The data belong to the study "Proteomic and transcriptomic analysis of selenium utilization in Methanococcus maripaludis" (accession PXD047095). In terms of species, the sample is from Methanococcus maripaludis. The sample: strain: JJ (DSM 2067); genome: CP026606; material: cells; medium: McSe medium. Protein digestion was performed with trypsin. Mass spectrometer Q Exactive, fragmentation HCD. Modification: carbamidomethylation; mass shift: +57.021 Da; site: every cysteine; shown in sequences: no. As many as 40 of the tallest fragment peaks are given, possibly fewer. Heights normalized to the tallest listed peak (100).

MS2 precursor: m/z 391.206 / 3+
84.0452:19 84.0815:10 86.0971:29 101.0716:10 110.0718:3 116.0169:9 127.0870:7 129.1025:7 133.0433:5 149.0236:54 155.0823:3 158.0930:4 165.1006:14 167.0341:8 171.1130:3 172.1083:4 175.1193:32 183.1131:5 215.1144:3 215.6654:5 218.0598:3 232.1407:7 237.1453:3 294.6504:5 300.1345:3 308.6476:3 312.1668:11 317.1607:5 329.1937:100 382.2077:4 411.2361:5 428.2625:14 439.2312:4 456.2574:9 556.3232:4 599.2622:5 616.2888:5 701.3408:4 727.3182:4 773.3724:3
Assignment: IGGK(carb)GCQVPGR (toss-up) / (carb)-IGGKGCQVPGR (long shot)
Marked peaks for the leading candidate:
immonium Q-NH3	84.0452
immonium L/I	86.0971
immonium Q	101.0716
int PG-CO	127.0870
immonium C(cam)	133.0433
int PG	155.0823
y1-NH3	158.0930
y3++	165.1006
b2	171.1130
y1	175.1193
y2-NH3	215.1144
int GC	218.0598
y2	232.1407
b6-NH3++	300.1345
b6++	308.6476
y3-NH3	312.1668
y3	329.1937
b4-NH3	382.2077
y4-NH3	411.2361
y4	428.2625
b5-NH3	439.2312
b5	456.2574
y5	556.3232
b6-NH3	599.2622
b6	616.2888
b7-NH3	727.3182
y7	773.3724